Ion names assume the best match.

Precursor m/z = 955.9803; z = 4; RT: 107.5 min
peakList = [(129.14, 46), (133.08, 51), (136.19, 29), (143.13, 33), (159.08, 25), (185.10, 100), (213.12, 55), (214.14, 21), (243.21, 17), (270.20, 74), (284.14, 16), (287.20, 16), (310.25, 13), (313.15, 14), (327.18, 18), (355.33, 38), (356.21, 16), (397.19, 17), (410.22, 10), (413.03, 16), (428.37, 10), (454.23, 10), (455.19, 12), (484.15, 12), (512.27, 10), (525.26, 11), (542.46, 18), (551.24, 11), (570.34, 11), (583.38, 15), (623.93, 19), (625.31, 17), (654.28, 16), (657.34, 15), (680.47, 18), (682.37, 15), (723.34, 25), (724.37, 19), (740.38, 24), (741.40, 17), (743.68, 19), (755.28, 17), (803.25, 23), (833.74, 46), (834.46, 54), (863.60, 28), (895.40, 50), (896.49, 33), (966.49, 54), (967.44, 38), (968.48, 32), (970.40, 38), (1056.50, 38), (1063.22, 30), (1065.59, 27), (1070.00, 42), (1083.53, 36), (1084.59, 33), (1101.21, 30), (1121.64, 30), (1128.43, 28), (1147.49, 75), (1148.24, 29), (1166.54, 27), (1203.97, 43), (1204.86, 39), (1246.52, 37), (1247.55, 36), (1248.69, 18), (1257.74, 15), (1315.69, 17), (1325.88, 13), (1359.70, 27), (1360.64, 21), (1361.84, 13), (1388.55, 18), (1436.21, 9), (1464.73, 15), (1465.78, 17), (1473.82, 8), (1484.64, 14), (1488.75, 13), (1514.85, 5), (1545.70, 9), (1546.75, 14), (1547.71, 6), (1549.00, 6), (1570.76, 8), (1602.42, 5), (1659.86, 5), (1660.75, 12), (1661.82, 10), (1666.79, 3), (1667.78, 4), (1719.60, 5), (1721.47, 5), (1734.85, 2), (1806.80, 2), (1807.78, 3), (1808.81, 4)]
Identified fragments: y2 +YK (310.25) | y3 +S (397.19) | y4 +Q (525.26) | y5++ +K (327.18) | y6 +S (740.38) | y7++ +D (428.37) | y8 +D (970.40) | y9 +I (1083.53) | y9++ (542.46) | y10 +Y (1246.52) | y10++ (623.93) | y11 +L (1359.70) | y11++ (680.47) | y12 +E (1488.75) | y13 +G (1545.70) | y14 +N (1659.86) | y15 +F (1806.80) | y18++ +GNF (1063.22) | y21+++ +FLD (834.46) | y30++ (1719.60) | y32+++ +GI (1203.97) | b2 +LV (213.12) | b3 +G (270.20) | y1-H2O (129.14) | y6-NH3 (723.34) | a2 (185.10) | y10 isotope (1247.55) | y11 isotope (1360.64) | y15 isotope (1807.78)
Putative peptide: LVGIGPEEVGLKEFLDGNFFNGELYIDDSKQSYK
Estimated confidence: 0.99
Chemical formula: C175H262N40O56; Calculated mass: 3819.8883 Da; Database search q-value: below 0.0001; Taxon: Xenopus laevis; Observed mass: 3819.892 Da; Order taken from the database: L1-V2, G5-E13, F14-D16, G17-F19, Y33-K34

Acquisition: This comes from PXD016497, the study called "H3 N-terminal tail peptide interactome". Taxon: Xenopus laevis. Experimental condition: material: egg extract; extract: biotinylated H3.3 N-terminal tail peptide pull-down, streptavidin beads. Protein digestion was performed with trypsin. The instrument in this experiment was Orbitrap Fusion; ions were fragmented by HCD. Low-resolution MS/MS; allow 0.5 m/z on fragment masses.